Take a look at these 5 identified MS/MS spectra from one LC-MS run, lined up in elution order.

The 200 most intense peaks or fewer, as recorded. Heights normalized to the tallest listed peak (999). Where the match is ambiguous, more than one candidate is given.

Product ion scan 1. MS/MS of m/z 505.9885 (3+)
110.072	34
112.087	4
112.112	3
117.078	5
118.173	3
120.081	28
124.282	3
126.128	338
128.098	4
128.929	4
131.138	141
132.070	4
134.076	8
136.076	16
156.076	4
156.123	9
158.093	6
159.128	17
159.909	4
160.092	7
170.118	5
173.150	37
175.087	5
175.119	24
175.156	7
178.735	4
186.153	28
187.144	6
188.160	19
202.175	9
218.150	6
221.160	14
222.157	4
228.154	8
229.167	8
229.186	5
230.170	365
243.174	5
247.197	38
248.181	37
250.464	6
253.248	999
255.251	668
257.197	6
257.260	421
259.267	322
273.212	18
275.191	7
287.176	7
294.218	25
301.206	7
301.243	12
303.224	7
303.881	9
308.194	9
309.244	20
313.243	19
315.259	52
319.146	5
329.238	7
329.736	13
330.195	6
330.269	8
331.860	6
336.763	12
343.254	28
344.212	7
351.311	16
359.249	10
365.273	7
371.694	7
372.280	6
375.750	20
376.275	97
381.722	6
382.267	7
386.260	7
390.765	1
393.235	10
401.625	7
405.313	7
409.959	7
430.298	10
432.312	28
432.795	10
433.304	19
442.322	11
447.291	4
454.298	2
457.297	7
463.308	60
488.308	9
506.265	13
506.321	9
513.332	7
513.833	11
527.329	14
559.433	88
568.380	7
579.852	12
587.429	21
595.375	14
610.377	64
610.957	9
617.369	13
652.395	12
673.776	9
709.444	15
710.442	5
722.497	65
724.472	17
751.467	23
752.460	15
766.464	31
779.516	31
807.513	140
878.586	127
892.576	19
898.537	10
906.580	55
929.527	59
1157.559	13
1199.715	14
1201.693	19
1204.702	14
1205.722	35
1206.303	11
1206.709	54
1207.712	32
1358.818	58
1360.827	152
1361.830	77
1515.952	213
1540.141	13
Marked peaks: 376.28 (y1+), 463.31 (y2+), 610.38 (y3+), 709.44 (y4+), 766.46 (y5+), 929.53 (y6+), 587.43 (b1+), 294.22 (b1++), 375.75 (b2++), 807.51 (b3+), 906.58 (b4+), 527.33 (b5++), 359.25 (y1-NH3+), 559.43 (a1+), 722.50 (a2+), 779.52 (a3+), 878.59 (a4+), 1515.95 (prec+), 120.08 (immonium F), 136.08 (immonium Y), 230.17 (whole tag), 126.13 (reporter), 131.14 (reporter), 710.44 (y4+ M+1)
Putative peptide: [+229.1629]-K[+229.1629]YGVFSK[+229.1629]
Reliability: 0.99
Lower-ranked matches: none

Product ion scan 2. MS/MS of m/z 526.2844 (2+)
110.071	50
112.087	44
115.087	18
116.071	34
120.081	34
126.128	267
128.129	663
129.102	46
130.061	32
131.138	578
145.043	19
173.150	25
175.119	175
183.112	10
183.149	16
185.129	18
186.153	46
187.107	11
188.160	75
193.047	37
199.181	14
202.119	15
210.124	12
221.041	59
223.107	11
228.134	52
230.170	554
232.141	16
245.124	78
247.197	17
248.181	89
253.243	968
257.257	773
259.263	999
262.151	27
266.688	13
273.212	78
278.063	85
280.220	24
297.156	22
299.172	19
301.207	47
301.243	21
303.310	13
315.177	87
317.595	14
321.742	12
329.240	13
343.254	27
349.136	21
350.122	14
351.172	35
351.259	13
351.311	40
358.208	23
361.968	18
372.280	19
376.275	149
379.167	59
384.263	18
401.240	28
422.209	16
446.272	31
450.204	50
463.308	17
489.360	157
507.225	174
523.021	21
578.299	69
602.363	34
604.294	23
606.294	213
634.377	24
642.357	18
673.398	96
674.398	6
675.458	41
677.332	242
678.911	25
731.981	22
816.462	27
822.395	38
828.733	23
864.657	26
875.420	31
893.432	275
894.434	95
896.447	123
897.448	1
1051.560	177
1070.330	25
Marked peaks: 175.12 (y1+), 262.15 (y2+), 446.27 (y4+), 602.36 (y6+), 673.40 (y7+), 379.17 (b1+), 450.20 (b2+), 507.23 (b3+), 606.29 (b4+), 677.33 (b5+), 245.12 (y2-NH3+), 358.21 (y3-NH3+), 351.17 (a1+), 422.21 (a2+), 578.30 (a4+), 1051.56 (prec+), 112.09 (immonium R-NH3), 230.17 (whole tag), 126.13 (reporter), 128.13 (reporter), 131.14 (reporter), 674.40 (y7+ M+1)
Putative peptide: [+229.1629]-C[+45.9877]AGVALSR
Reliability: 0.90
Lower-ranked matches: none

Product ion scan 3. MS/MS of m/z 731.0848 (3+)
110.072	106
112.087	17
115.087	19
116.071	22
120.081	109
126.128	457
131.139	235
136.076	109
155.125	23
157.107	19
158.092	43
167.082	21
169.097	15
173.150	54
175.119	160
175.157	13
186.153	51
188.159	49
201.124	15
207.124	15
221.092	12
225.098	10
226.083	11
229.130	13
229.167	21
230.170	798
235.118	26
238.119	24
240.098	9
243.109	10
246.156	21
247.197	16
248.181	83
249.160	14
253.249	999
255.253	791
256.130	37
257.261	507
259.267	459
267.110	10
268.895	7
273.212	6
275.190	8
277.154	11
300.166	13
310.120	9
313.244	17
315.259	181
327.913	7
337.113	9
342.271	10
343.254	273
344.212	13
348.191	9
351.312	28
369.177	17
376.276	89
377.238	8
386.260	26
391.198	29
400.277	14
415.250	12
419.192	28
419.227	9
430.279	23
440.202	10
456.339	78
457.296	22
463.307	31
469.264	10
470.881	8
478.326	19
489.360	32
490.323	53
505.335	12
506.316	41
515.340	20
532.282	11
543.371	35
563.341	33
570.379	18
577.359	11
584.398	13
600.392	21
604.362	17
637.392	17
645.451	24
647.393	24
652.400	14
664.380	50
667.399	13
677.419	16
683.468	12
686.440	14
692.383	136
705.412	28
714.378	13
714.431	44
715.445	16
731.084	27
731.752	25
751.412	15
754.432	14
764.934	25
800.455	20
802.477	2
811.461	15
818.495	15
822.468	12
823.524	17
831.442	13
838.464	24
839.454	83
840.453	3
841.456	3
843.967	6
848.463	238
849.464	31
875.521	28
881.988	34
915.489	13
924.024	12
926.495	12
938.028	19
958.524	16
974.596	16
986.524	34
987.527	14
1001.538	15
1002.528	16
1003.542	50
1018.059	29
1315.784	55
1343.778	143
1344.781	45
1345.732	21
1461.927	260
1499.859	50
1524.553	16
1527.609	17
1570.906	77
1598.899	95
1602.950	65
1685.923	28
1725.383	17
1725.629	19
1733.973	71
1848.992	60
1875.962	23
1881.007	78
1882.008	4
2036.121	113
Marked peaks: 175.12 (y1+), 246.16 (y2+), 430.28 (y4+), 664.38 (y6+), 751.41 (y7+), 848.46 (y8+), 1499.86 (y11+), 1685.92 (y13+), 1848.99 (y14+), 343.25 (b1+), 506.32 (b2+), 563.34 (b3+), 692.38 (b4+), 839.45 (b5+), 986.52 (b6+), 1343.78 (b7+), 1598.90 (b10+), 938.03 (b12++), 157.11 (y1-H2O+), 158.09 (y1-NH3+), 229.13 (y2-NH3+), 300.17 (y3-NH3+), 831.44 (y8-NH3+), 315.26 (a1+), 478.33 (a2+), 811.46 (a5+), 958.52 (a6+), 1315.78 (a7+), 1570.91 (a10+), 731.08 (prec+++), 238.12 (PSA-H2O internal), 256.13 (PSA internal), 348.19 (AYL internal), 419.19 (PSAY internal), 419.23 (AYLA internal), 652.40 (FFK[+229.1629] internal), 112.09 (immonium R-NH3), 120.08 (immonium F), 136.08 (immonium Y), 230.17 (whole tag), 126.13 (reporter), 131.14 (reporter), 840.45 (b5+ M+1), 841.46 (b5+ M+2), 849.46 (y8+ M+1), 987.53 (b6+ M+1), 1344.78 (b7+ M+1)
Putative peptide: [+229.1629]-LYGEFFK[+229.1629]PSAYLAAR
Reliability: 0.99
Lower-ranked matches: none

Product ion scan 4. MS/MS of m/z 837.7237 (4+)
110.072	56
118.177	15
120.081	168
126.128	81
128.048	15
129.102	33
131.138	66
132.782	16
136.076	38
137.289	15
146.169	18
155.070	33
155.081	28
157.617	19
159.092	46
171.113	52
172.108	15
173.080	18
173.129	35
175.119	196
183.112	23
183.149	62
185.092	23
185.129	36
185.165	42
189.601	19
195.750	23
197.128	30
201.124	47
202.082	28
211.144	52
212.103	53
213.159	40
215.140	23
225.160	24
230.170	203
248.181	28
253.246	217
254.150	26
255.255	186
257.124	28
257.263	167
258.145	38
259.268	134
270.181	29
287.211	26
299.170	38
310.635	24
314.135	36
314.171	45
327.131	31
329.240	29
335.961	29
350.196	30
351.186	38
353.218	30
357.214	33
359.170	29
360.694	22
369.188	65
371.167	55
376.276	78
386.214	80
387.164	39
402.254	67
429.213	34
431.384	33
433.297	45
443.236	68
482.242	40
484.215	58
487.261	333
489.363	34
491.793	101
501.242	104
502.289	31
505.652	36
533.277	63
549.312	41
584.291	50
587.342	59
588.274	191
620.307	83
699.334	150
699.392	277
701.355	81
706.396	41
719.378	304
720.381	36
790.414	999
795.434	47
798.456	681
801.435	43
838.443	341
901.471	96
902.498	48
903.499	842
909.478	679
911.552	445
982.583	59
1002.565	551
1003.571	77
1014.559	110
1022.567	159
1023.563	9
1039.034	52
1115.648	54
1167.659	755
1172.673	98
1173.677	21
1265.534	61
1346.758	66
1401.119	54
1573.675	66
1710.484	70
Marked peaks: 175.12 (y1+), 386.21 (y4+), 487.26 (y5+), 699.33 (y7+), 909.48 (y9+), 1022.57 (y10+), 533.28 (b3+), 620.31 (b4+), 719.38 (b5+), 790.41 (b6+), 903.50 (b7+), 1002.57 (b8+), 1115.65 (b9+), 1172.67 (b10+), 369.19 (y4-NH3+), 155.08 (PG internal), 171.11 (VA internal), 173.13 (VT-CO internal), 183.11 (VT-H2O internal), 183.15 (LP-CO internal), 185.13 (AL internal), 185.17 (LV-CO internal), 201.12 (VT internal), 202.08 (NS internal), 211.14 (LP internal), 212.10 (PGG internal), 213.16 (LV internal), 258.15 (SVA internal), 270.18 (VIG internal), 314.14 (PDT internal), 314.17 (LAE internal), 230.17 (whole tag), 126.13 (reporter), 131.14 (reporter), 720.38 (b5+ M+1), 1003.57 (b8+ M+1), 1023.56 (y10+ M+1), 1173.68 (b10+ M+1)
Putative peptide: [+229.1629]-TSDSVALVIGVTGIVGNSLAEILPLPDTPGGR
Reliability: 0.90
Lower-ranked matches: none

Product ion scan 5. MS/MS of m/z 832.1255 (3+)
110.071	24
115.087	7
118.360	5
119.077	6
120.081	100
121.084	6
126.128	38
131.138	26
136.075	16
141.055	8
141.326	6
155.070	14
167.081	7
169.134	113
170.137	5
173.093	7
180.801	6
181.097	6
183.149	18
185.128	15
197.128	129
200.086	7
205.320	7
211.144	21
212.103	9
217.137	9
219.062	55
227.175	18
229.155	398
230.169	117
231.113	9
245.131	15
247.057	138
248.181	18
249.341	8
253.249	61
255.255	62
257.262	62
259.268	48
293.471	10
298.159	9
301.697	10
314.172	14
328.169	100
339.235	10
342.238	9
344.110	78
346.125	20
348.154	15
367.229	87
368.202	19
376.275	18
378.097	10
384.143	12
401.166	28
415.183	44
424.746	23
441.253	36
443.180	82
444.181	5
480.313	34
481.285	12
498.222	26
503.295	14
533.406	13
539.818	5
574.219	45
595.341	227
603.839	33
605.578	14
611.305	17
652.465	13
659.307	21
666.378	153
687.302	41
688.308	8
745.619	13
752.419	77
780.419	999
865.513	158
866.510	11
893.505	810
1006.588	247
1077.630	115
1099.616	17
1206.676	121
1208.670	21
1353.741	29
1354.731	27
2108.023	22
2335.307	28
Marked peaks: 229.16 (y2+), 342.24 (y3+), 367.23 (b1+), 480.31 (b2+), 595.34 (b3+), 666.38 (b4+), 780.42 (b5+), 893.51 (b6+), 1006.59 (b7+), 1077.63 (b8+), 1206.68 (b9+), 603.84 (b9++), 1353.74 (b10+), 211.14 (y2-H2O+), 339.24 (a1+), 865.51 (a6+), 169.13 (PV-CO internal), 185.13 (LA internal), 197.13 (PV internal), 217.14 (ML-CO internal), 219.06 (PC[+45.9877]-CO internal), 227.18 (LL internal), 245.13 (ML internal), 247.06 (PC[+45.9877] internal), 314.17 (LAE internal), 328.17 (PVM internal), 344.11 (PC[+45.9877]P internal), 346.13 (C[+45.9877]PV internal), 348.15 (AEF internal), 441.25 (PVML internal), 443.18 (PC[+45.9877]PV internal), 574.22 (PC[+45.9877]PVM internal), 687.30 (PC[+45.9877]PVML internal), 110.07 (immonium H), 120.08 (immonium F), 230.17 (whole tag), 126.13 (reporter), 131.14 (reporter), 121.08 (immonium F M+1), 170.14 (PV-CO internal M+1), 444.18 (PC[+45.9877]PV internal M+1), 688.31 (PC[+45.9877]PVML internal M+1), 866.51 (a6+ M+1)
Putative peptide: [+229.1629]-HIDANLLAEFIPC[+45.9877]PVMLLPL
Reliability: 0.90
Lower-ranked matches: none

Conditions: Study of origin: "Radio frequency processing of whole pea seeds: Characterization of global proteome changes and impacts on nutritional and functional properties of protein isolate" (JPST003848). The sample under study is from Lathyrus oleraceus subsp. oleraceus. Sample details: material: seed protein isolate. Digestion: trypsin. Instrument for these spectra: Q Exactive.